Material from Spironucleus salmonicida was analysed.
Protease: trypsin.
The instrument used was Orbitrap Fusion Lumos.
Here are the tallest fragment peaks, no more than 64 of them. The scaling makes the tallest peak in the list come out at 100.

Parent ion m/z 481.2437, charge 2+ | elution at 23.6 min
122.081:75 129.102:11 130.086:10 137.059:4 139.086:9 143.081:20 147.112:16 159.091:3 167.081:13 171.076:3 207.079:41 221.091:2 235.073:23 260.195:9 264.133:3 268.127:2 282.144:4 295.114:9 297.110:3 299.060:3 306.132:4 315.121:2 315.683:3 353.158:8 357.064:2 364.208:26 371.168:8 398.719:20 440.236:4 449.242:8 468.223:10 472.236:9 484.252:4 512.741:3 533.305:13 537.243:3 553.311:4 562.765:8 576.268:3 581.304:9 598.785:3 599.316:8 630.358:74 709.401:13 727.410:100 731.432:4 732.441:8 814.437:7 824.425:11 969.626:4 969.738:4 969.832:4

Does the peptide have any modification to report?
Yes. On the peptide: oxidation on M1.

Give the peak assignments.
147.112 -> y1, 260.195 -> y2, 533.305 -> y4, 630.358 -> y5, 315.683 -> y5 2+, 727.410 -> y6, 364.208 -> y6 2+, 814.437 -> y7, 235.073 -> b2, 129.102 -> y1-H2O, 130.086 -> y1-NH3, 709.401 -> y6-H2O, 398.719 -> y7-H2O 2+, 171.076 -> b2-CH4SO, 268.127 -> b3-CH4SO, 207.079 -> a2, 449.242 -> precursor-CH4SO 2+, 472.236 -> precursor-H2O 2+, 264.133 -> int. SPP-H2O, 282.144 -> int. SPP, 353.158 -> int. PSW-H2O, 371.168 -> int. PSW, 468.223 -> int. PPSW, 484.252 -> int. PSWL, 581.304 -> int. PPSWL, 159.091 -> imm. W

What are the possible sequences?
M(ox)SPPSWLK (confident, 99%)

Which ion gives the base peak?
That peak, m/z 727.410, is y6: the last 6 residues (PPSWLK), charge 1+.

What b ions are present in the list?
b2.